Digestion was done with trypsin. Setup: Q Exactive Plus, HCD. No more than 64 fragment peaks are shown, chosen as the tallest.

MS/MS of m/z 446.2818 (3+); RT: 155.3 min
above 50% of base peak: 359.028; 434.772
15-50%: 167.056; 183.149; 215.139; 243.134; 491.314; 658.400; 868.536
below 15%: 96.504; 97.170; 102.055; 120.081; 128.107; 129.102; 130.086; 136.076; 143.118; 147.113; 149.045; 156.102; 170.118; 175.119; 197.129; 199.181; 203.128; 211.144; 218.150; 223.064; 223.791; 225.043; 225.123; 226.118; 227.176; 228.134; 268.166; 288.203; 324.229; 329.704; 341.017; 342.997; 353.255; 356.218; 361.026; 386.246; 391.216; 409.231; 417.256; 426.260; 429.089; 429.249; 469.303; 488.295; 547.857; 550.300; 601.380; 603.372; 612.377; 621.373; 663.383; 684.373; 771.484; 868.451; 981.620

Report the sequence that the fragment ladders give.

Since the precursor at m/z 446.2818 has charge 3+, its neutral mass is 1335.824 Da.

We read the y series from the C-terminus, starting from water plus a proton (19.018):
y1 175.119: +156.101 = R
y3 417.256: +242.137 = a gap (could be E + L/I, or K + N, in either order)
y4 488.295: +71.039 = A
y5 601.380: +113.085 = L/I
y6 658.400: +57.020 = G
y7 771.484: +113.084 = L/I
y8 868.536: +97.052 = P
y9 981.620: +113.084 = L/I
The last y ion falls 355.21 short of MH+, which corresponds to a stretch of undetermined residues

b ions in order from the N-terminus, measured from a proton (1.007):
b2 243.134: +242.127 = a gap (could be E + L/I, or K + N, in either order)
b3 356.218: +113.084 = L/I
b4 469.303: +113.085 = L/I

What the steps support is [gap 242.127]LLPLGLA[gap 242.137]R; they leave the rest open. L stands for leucine or isoleucine, which have the same mass.

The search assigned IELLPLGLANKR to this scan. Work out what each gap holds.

242.127 Da is IE, whose residues add up to 242.127.
242.137 Da is NK, whose residues add up to 242.138.
Peptide mass: 1335.824 Da (calculated).

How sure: 99%
Ions assigned: 175.119 -> y1, 417.256 -> y3, 488.295 -> y4, 601.380 -> y5, 658.400 -> y6, 329.704 -> y6++, 771.484 -> y7, 386.246 -> y7++, 868.536 -> y8, 434.772 -> y8++, 981.620 -> y9, 491.314 -> y9++, 547.857 -> y10++, 612.377 -> y11++, 243.134 -> b2, 356.218 -> b3, 469.303 -> b4, 426.260 -> y8-NH3++, 603.372 -> y11-H2O++, 225.123 -> b2-H2O, 215.139 -> a2, 183.149 -> internal LP-CO, 199.181 -> internal LL-CO, 211.144 -> internal LP, 227.176 -> internal LL, 268.166 -> internal PLG, 324.229 -> internal LLP, 102.055 -> imm. E